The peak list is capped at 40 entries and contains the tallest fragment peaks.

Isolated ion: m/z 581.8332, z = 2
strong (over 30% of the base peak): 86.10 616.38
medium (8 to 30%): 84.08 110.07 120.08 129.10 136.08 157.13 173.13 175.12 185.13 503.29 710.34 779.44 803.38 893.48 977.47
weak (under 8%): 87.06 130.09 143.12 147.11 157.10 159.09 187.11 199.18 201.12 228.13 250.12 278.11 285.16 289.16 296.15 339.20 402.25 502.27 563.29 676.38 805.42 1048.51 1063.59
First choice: VGLNYLTINR
Match probability: 70%
Alternatives: VGLNYLTLNR 25%
Mass alone cannot separate the I and L versions.
Measured neutral mass: 1161.652 Da
Identified fragments for the first candidate:
* 175.12 = y1
* 289.16 = y2
* 402.25 = y3
* 503.29 = y4
* 616.38 = y5
* 779.44 = y6
* 893.48 = y7
* 1063.59 = y9
* 157.10 = b2
* 129.10 = a2
* 228.13 = internal LN
* 250.12 = internal NY-CO
* 278.11 = internal NY
* 86.10 = immonium L/I
* 87.06 = immonium N
* 136.08 = immonium Y

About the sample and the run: The sample analysed here came from Maribacter sp. MAR_2009_72. The sample: strain: MAR_2009_72 (DSM 29384); material: cells; medium: HaHa_100V with 0.3 g/L casamino acids; treatment: galactose; dose: 2 g/L; time: harvest at OD600 0.25. The sample was digested using trypsin. Fragmentation was carried out by HCD, with Q Exactive HF as the instrument.